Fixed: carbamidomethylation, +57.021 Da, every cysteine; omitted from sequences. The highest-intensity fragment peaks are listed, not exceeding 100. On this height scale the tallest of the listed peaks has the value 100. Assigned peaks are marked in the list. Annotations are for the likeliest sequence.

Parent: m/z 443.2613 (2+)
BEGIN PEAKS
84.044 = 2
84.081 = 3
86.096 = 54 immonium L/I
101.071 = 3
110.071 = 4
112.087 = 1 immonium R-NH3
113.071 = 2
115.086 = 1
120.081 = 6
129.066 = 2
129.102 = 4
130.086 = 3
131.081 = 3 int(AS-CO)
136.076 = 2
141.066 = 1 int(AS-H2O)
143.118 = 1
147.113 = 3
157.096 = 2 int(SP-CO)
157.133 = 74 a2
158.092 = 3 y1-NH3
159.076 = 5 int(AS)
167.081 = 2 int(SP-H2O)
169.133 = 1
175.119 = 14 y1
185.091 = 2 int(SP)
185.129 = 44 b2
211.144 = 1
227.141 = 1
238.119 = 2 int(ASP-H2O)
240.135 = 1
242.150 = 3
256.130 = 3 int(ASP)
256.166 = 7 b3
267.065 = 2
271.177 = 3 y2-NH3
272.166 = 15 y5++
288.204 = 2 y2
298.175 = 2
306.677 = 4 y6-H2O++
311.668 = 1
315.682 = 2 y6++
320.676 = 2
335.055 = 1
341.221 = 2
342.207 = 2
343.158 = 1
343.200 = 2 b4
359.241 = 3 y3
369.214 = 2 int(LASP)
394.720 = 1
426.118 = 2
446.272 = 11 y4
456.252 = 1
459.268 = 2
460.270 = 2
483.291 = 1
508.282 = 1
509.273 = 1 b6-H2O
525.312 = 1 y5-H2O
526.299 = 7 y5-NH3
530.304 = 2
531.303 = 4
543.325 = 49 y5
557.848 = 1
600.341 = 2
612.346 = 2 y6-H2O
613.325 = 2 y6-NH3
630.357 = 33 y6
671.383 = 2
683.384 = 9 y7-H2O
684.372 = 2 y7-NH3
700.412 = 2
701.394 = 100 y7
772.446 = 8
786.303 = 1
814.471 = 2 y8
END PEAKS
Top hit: ALASPSALR (prob. 99%)
Theoretical neutral mass: 884.5080 Da | Error: +0.1 ppm | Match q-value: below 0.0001 | Observed mass: 884.508 Da | Order not fixed by the main ion series: none

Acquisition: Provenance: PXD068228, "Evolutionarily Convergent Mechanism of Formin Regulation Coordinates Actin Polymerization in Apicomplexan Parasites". Sample species: Toxoplasma gondii ME49. Bead-bound proteins boiled in reducing buffer, partly separated on 12% Bis-Tris gel, Coomassie-stained, excised, reduced, alkylated, trypsin-digested in gel; 2 h C18 nanoLC on Orbitrap Eclipse, data-dependent HCD MS2. Conditions of this sample: strain: ME49; extract: in-gel tryptic digest. Cleavage enzyme: trypsin. MS used: Orbitrap Eclipse.